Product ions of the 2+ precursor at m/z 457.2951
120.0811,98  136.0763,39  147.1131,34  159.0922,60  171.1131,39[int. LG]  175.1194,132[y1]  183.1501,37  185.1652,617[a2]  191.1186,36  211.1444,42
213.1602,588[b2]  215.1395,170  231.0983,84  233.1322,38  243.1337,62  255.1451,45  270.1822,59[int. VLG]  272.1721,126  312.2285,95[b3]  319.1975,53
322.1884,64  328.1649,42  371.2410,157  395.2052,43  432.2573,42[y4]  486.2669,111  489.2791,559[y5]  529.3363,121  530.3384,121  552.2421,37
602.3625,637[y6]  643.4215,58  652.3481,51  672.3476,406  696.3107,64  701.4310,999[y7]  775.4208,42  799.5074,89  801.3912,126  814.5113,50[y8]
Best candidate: VIVLGSIGR
Match probability: 0.99
Monoisotopic mass: 912.5757 Da
Error: -0.0 ppm
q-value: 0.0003
Species: Caenorhabditis elegans
Likely interfering peptide: LEWDVPR, charge 2, m/z 457.74; its peaks: b2 243.1337, y2 272.1721, y3 371.2410, y4 486.2669, y5 672.3476, y6 801.3912

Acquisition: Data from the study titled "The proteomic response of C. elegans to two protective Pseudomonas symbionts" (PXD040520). Sampled organism(s): Caenorhabditis elegans. Recorded for this sample: material: whole body; genotype: wild type; treatment: Escherichia coli OP50 (control); time: 12 h post L4 (young adult); medium: peptone-free medium plates. The sample was digested using trypsin. Run on Orbitrap Fusion Lumos, fragmented with HCD.